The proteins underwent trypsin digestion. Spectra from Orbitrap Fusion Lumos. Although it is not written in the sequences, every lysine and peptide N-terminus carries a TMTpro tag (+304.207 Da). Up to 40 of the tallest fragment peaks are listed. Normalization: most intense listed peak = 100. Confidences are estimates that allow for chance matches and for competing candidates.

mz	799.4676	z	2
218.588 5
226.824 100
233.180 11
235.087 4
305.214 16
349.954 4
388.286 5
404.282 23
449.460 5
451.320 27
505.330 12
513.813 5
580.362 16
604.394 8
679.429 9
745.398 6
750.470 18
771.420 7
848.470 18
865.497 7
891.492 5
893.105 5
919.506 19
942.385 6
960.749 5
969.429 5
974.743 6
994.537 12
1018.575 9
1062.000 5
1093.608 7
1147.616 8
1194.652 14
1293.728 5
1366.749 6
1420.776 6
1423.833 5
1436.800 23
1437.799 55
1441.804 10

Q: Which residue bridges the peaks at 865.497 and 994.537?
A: The residue matching the gap of 129.040 is glutamine (Q) with deamidation, residue mass 129.043.

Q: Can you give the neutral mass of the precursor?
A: Result 1596.921 Da; calc: (m/z − 1.00728) × 2.

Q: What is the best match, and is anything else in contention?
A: VTVQ(+0.98)DAVEK (prob. 99%)

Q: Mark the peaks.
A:
* 305.214 = whole tag
* 404.282 = b(1)+
* 451.320 = y(1)+
* 505.330 = b(2)+
* 580.362 = y(2)+
* 604.394 = b(3)+
* 679.429 = y(3)+
* 750.470 = y(4)+
* 848.470 = b(5)+
* 865.497 = y(5)+
* 919.506 = b(6)+
* 994.537 = y(6)+
* 1018.575 = b(7)+
* 1093.608 = y(7)+
* 1147.616 = b(8)+
* 1194.652 = y(8)+

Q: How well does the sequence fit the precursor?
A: Taking 799.4683 as the calculated m/z, the error equals -0.8 ppm.

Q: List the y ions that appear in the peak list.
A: y1, y2, y3, y4, y5, y6, y7 and y8.